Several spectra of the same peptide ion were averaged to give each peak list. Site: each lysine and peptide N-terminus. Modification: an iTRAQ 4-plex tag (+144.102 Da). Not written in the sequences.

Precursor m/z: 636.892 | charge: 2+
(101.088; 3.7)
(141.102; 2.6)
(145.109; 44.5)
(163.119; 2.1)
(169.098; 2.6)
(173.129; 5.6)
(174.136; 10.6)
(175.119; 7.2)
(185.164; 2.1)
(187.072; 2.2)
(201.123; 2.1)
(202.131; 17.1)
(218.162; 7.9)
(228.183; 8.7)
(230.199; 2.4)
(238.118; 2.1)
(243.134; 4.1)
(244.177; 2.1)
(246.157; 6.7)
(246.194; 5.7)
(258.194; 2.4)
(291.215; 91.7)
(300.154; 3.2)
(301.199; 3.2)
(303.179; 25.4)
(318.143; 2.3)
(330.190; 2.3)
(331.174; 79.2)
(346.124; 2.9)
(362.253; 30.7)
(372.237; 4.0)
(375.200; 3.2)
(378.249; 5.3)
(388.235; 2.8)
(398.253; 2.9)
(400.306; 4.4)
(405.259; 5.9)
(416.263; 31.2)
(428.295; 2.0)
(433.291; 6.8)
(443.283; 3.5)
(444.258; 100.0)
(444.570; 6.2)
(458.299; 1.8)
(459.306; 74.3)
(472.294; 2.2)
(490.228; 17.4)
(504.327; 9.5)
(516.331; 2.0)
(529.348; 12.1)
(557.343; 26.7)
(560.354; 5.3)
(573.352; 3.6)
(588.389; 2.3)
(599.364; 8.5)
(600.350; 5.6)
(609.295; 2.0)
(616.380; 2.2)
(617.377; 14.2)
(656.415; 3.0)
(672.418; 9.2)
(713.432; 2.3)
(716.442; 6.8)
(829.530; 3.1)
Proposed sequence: GELLVGTPAK
Confidence in the match: 0.99
Modifications: only the fixed ones
Intensity explained: 77%
Residues the ladder does not order: none
Explained peaks:
- 444.258: b3
- 291.215: y1
- 331.174: b2
- 459.306: y3
- 145.109: cleaved tag
- 416.263: a3
- 362.253: y2
- 557.343: b4
- 303.179: a2
- 202.131: b1
- 617.377: y5
- 529.348: a4
- 174.136: a1
- 599.364: y5-H2O
- 716.442: y6
- 600.350: y5-NH3
- 560.354: y4
- 243.134: EL internal
- 829.530: y7
- 656.415: b5
- 169.098: PA internal
- 141.102: PA-CO internal
- 713.432: b6

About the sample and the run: The origin of the sample is Arabidopsis thaliana. Fragmentation technique: HCD.